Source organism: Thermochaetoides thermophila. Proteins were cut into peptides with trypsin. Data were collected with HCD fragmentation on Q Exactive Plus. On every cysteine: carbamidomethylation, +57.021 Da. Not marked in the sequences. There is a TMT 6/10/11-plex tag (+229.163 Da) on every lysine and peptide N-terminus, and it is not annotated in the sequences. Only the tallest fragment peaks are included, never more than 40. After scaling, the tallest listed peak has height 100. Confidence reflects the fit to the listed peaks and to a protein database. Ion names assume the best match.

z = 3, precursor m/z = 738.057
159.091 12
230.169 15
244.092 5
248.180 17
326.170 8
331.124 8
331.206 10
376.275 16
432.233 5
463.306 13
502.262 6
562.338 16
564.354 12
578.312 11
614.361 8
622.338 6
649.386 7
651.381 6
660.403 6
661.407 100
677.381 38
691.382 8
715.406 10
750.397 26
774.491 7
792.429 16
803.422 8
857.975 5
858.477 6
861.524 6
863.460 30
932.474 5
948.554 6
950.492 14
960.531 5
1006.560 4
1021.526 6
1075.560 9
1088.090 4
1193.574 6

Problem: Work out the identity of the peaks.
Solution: y1 376.275; y2 463.306; y3 564.354; y4 661.407; y4^2+ 331.206; y5 774.491; y6 861.524; y7 948.554; b3 578.312; b4 677.381; b5 863.460; b6 950.492; b7 1021.526; b9 1193.574; b6-18 932.474; a4 649.386; int AGD 244.092; int SAGD 331.124; immonium W 159.091; cleaved tag 230.169

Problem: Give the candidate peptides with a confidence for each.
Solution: YANVWSAGDASSLPTSK - 0.99

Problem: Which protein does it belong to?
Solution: FAD/NAD(P)-binding domain-containing protein (CTHT_0049480, G0SBA1, Chaetomium thermophilum), residues 334 to 350.

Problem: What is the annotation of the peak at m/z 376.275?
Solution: It is y1 at m/z 376.275: the last residue (K), charge 1+.

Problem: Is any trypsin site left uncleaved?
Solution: None.

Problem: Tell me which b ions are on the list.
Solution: b3, b4, b5, b6, b7 and b9.